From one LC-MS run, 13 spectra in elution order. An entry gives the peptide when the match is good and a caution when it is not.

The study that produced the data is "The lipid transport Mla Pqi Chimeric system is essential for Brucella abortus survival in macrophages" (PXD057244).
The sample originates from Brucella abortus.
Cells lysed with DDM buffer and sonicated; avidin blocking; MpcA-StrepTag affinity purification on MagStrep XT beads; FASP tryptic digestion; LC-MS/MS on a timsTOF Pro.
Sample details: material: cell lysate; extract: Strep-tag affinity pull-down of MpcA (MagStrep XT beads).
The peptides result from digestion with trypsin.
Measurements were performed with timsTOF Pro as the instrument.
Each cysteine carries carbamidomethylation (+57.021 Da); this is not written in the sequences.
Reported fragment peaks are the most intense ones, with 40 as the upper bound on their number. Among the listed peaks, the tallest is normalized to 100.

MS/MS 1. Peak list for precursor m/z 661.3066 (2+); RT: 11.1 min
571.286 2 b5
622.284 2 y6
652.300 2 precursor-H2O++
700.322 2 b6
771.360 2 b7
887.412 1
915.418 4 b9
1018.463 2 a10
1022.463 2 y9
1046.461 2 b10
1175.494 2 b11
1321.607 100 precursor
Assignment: AIDRDEAGSMEK
Probability correct: 99%
Mods: none | Error: +0.5 ppm | Share of listed intensity explained: 99% | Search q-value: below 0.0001

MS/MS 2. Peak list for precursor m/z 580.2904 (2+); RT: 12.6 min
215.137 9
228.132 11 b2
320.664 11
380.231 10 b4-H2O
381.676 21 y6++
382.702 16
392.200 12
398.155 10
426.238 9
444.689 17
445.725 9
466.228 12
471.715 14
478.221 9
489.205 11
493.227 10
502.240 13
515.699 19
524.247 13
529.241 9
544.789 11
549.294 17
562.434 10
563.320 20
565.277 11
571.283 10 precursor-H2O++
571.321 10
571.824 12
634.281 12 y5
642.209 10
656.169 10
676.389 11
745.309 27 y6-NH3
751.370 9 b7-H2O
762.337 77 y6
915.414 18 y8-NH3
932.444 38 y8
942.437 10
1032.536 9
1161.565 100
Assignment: INGIQNEESR
Probability correct: 90%
Mods: none | Error: +2.9 ppm | Share of listed intensity explained: 35% | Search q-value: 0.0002

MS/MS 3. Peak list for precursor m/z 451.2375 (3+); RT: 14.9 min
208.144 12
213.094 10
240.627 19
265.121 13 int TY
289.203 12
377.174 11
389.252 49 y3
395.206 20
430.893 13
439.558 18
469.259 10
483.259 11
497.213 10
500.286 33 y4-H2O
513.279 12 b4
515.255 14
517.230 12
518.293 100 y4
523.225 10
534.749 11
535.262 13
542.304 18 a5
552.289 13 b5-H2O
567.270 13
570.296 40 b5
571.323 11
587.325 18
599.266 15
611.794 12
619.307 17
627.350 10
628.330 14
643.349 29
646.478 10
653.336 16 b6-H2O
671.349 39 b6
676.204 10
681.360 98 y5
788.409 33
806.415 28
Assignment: IRENGTYETIR
Probability correct: 99%
Mods: none | Error: +1.1 ppm | Share of listed intensity explained: 50% | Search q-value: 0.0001

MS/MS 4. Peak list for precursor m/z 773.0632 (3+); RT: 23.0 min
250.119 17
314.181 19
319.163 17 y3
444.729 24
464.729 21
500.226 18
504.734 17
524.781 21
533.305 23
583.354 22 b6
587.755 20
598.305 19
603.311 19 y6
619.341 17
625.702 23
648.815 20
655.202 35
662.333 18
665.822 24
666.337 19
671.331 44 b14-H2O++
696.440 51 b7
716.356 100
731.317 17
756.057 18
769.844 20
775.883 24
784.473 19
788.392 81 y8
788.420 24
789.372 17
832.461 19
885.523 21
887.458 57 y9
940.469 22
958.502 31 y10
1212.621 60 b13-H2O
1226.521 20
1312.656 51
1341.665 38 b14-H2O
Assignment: KIAQAALSTDGSSEAVANANVDGK
Probability correct: 90%
Mods: none | Error: +5.2 ppm | Share of listed intensity explained: 37% | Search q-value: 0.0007

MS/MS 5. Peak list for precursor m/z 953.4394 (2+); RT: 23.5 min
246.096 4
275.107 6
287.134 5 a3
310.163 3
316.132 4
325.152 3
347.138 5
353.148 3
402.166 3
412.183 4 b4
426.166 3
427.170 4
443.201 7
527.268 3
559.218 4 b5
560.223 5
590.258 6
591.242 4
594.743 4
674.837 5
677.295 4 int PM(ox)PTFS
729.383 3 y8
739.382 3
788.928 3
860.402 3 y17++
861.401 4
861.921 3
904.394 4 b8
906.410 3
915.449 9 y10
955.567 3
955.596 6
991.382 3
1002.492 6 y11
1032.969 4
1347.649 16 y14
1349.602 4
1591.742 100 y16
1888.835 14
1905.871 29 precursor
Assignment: DAQPM(ox)PTFSADAGSQAAPK
Probability correct: 90%
Mods: oxidation on M5 | Error: +3.6 ppm | Share of listed intensity explained: 60% | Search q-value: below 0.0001

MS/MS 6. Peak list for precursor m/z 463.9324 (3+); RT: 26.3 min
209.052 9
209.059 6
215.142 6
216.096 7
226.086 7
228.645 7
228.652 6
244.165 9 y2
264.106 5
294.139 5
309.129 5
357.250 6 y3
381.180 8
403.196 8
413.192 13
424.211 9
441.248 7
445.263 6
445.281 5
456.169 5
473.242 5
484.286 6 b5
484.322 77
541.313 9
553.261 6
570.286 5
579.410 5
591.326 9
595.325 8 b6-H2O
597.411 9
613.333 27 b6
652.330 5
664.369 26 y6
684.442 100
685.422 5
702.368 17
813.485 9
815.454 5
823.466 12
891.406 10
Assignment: AKQGVEIGYSIPK
Probability correct: 90%
Mods: none | Error: +6.5 ppm | Share of listed intensity explained: 17% | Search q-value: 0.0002
Probably co-isolated: NESIPVIR/2 at m/z 464.26, with y4 484.322, y5 597.411, y6 684.442, y7 813.485

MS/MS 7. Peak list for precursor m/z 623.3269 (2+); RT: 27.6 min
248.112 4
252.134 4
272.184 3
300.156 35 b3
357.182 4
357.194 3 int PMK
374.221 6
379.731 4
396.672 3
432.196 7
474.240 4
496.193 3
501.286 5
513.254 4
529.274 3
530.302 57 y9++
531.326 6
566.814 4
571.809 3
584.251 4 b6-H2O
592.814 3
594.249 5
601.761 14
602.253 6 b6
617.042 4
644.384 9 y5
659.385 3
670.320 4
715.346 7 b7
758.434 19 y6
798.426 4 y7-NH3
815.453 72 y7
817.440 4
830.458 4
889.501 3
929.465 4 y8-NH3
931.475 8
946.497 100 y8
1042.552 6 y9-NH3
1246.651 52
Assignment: DAIMGNIPMKR
Probability correct: 99%
Mods: none | Error: +1.8 ppm | Share of listed intensity explained: 65% | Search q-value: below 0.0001

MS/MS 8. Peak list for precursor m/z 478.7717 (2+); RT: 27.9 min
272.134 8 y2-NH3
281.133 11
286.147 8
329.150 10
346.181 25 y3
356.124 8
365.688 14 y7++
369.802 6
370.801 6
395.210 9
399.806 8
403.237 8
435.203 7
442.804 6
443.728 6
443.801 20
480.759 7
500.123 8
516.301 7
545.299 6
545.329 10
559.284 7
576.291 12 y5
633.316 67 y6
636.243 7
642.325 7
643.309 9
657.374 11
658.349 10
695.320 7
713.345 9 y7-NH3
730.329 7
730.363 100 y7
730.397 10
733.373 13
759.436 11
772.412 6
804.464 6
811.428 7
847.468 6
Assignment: LLPGVMGNR
Probability correct: 99%
Mods: none | Error: +1.6 ppm | Share of listed intensity explained: 46% | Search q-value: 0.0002

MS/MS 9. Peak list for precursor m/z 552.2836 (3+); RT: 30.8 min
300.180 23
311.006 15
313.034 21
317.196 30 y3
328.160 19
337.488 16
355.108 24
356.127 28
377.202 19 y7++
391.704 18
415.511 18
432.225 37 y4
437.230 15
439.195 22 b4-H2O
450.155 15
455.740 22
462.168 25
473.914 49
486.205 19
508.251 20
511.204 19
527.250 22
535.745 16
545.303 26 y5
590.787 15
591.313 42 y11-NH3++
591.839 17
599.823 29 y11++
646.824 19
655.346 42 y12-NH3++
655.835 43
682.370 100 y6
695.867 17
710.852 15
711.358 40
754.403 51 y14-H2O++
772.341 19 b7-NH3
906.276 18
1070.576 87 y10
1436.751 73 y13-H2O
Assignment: EAQQQGFLAHIDAAR
Probability correct: 99%
Mods: none | Error: +4.0 ppm | Share of listed intensity explained: 50% | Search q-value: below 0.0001

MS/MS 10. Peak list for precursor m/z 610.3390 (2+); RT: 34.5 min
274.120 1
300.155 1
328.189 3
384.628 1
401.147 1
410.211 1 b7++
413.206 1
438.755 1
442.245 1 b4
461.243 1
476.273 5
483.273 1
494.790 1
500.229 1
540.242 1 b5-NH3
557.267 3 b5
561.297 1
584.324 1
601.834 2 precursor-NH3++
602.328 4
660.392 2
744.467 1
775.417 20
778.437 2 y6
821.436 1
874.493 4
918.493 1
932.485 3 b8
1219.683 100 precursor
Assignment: RGIDDVYLLR
Probability correct: 90%
Mods: none | Error: -7.1 ppm | Share of listed intensity explained: 67% | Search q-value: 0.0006

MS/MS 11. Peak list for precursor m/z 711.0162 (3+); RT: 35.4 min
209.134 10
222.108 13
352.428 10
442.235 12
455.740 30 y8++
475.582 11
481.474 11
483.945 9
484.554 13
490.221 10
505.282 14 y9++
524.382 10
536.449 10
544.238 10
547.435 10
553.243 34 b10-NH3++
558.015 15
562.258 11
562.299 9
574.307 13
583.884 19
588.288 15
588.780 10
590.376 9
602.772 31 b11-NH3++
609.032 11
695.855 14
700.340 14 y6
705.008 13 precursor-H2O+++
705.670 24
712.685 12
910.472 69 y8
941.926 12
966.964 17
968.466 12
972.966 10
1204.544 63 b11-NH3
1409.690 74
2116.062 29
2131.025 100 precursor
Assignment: QALDEHGFSHVPIMSYATK
Probability correct: 60%
Could also be: other (40%)

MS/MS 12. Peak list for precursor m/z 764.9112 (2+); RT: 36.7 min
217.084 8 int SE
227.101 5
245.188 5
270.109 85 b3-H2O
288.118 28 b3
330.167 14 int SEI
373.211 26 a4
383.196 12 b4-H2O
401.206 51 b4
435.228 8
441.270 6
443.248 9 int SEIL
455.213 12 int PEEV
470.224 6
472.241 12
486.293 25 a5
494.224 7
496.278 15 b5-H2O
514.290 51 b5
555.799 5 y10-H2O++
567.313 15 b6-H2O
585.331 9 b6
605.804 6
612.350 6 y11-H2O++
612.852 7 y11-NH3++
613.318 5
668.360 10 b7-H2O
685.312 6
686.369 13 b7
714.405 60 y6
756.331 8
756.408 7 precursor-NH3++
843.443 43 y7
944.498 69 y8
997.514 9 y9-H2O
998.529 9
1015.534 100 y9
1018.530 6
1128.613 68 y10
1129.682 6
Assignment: ASEILATEPEEVLK
Probability correct: 90%
Mods: none | Error: +3.0 ppm | Share of listed intensity explained: 89% | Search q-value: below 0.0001

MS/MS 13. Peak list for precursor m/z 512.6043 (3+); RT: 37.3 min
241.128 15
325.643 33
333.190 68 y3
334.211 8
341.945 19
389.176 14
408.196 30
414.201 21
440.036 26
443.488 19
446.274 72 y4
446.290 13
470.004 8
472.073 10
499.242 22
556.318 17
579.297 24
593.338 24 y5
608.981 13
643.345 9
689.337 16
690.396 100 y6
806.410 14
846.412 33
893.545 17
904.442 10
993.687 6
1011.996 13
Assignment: SKVEWTDPFIGTR
Probability correct: 90%
Mods: none | Error: +8.5 ppm | Share of listed intensity explained: 39% | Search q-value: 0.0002